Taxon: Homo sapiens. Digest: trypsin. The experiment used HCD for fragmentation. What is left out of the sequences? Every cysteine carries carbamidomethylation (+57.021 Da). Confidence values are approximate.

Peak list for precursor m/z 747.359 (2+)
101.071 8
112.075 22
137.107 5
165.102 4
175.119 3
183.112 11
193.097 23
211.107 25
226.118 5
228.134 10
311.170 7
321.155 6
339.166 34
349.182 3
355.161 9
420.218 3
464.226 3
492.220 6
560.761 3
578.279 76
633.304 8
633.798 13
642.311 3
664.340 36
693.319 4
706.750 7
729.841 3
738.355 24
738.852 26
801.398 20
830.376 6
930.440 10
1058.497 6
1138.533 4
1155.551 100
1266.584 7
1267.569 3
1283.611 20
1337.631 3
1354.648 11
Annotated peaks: y1 +R (175.119), y3 +SS (349.182), y4 +A (420.218), y6 +PF (664.340), y7 +H (801.398), y8 +E (930.440), y9 +Q (1058.497), y10 +P (1155.551), y10++ (578.279), y11 +Q (1283.611), y11++ (642.311), y12 +A (1354.648), b2 +[Acetyl]-PA (211.107), b3 +Q (339.166), b6 +PQE (693.319), b7 +H (830.376), y10-NH3 (1138.533), y11-NH3 (1266.584), y11-H2O++ (633.304), y11-NH3++ (633.798), y12-NH3 (1337.631), b2-H2O (193.097), b3-H2O (321.155), a1 (112.075), a2 (183.112), a3 (311.170), precursor-H2O++ (738.355), precursor-NH3++ (738.852), internal-QP (226.118), internal-PQE (355.161), internal-PQEH (492.220), Q immonium (101.071)
Candidate sequences:
1. [Acetyl]-PAQPQEHPFASSR (very strong)
Modified residues: acetylation on the N-terminus | Formula: C65H96N20O21 | Calculated mass: 1492.7059 Da | Intensity explained: 94% | Protein's organism: Homo sapiens | Precursor neutral mass: 1492.703 Da